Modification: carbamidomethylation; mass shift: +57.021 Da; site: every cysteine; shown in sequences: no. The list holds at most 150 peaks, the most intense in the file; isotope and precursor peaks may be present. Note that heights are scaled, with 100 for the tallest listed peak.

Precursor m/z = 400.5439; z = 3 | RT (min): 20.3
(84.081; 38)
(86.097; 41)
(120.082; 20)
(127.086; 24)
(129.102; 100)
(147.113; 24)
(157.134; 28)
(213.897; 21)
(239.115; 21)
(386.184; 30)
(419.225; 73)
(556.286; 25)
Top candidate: THFVAAGPGAGSK
Reliability: very likely, 90%
Other possibilities: -
Mods: none
Molecular formula: C53H82N16O16
Share of listed intensity explained: 75%
Cleavages seen: 5 of 12
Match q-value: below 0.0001
Measured neutral mass: 1198.610 Da
Residues whose order the peaks leave open: T1-H2, V4-A5, A6-P8, G9-S12
Ion assignments: 84.08 is immonium K-NH3, 120.08 is immonium F, 129.10 is y1-H2O, 147.11 is y1, 239.12 is b2, 386.18 is b3, 419.23 is y5, 556.29 is b5

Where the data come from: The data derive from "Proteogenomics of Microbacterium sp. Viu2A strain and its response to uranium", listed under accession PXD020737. Organism(s): Microbacterium sp. Digestion of the proteins employed trypsin. The spectra were recorded on Q Exactive HF.